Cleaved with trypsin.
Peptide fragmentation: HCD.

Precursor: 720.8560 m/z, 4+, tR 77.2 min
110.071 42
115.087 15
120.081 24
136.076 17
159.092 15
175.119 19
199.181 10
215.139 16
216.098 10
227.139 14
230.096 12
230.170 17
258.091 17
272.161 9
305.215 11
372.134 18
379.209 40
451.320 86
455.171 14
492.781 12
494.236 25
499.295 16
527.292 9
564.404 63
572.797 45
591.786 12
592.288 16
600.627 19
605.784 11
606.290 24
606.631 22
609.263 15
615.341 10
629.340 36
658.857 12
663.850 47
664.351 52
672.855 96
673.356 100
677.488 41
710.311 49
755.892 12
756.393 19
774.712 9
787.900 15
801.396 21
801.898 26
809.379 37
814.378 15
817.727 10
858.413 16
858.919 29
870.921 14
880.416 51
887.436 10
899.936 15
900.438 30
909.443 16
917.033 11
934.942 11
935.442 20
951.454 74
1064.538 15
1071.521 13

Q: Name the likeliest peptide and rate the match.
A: [TMTpro]-RHGESIC[Carbamidomethyl]LSPC[Carbamidomethyl]NTLAAVTDDFGR (near certain, 99%)

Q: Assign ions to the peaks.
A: y1 175.119, y3 379.209, y4 494.236, y5 609.263, y6 710.311, y7 809.379, y8 880.416, y9 951.454, y10 1064.538, y22^4 605.784, b6^2 492.781, b7^2 572.797, b8^2 629.340, b9^2 672.855, b11^2 801.396, b12^2 858.413, b9-H2O^2 663.850, b13-H2O^2 899.936, int. TL 215.139, int. NT 216.098, int. PC[Carbamidomethyl]-CO 230.096, int. PC[Carbamidomethyl] 258.091, int. AVT 272.161, int. PC[Carbamidomethyl]N 372.134, imm H 110.071, imm F 120.081, whole tag 305.215, b9-H2O^2+i 664.351, b9^2+i 673.356, b11^2+i 801.898, b12^2+i 858.919, b13-H2O^2+i 900.438